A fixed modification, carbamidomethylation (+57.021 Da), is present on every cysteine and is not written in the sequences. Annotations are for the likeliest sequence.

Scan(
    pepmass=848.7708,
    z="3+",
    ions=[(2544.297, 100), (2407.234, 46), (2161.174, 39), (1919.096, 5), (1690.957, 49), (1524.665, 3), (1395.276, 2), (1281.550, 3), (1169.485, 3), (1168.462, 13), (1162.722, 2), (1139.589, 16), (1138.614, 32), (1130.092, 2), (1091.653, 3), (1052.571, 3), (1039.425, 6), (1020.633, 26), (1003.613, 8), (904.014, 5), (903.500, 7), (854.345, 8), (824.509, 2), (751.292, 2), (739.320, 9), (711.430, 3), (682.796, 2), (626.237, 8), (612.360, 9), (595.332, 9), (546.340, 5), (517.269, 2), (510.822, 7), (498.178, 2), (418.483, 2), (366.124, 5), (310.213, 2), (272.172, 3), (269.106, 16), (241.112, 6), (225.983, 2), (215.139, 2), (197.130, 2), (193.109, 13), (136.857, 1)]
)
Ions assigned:
- PV internal, 197.130
- IT internal, 215.139
- a2, 241.112
- b2, 269.106
- y2, 272.172
- PVL internal, 310.213
- b3-H2O, 366.124
- b5, 498.178
- y9^2, 510.822
- y10^2, 546.340
- y5-NH3, 595.332
- y5, 612.360
- b6, 626.237
- b13-H2O^2, 682.796
- y6, 711.430
- b7, 739.320
- y7, 824.509
- b8, 854.345
- y17^2, 903.500
- y9-NH3, 1003.613
- y9, 1020.633
- b10, 1039.425
- y20^2, 1052.571
- y10, 1091.653
- y22-NH3^2, 1130.092
- y22^2, 1138.614
- y11, 1162.722
- b11, 1168.462
- b12, 1281.550
- b15, 1524.665
- y16, 1690.957
- y18, 1919.096
- y21, 2161.174
- y23, 2407.234
- precursor, 2544.297
Potential peptides:
1) HMDGGQIDGQEITAAPVLVPSRPR (99%)
Formula: C108H178N34O35S
Precursor mass error: -0.3 ppm
Cleavages seen: 18 of 23
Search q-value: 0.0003
Observed mass: 2543.291 Da
Order taken from the database: G9-Q10, P16-V17, P20-R22, P23-R24

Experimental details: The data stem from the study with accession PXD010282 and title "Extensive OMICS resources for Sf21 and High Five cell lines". Species listed for the study: Spodoptera frugiperda and Trichoplusia ni. The sample: strain: High Five; material: cells; extract: tryptic peptides, high pH reversed-phase prefractionated; method: MaxQuant Andromeda peak list, HCD FTMS. The proteins had been digested by trypsin. Fragment m/z values are singly charged equivalents where a charge could be assigned, and as recorded otherwise.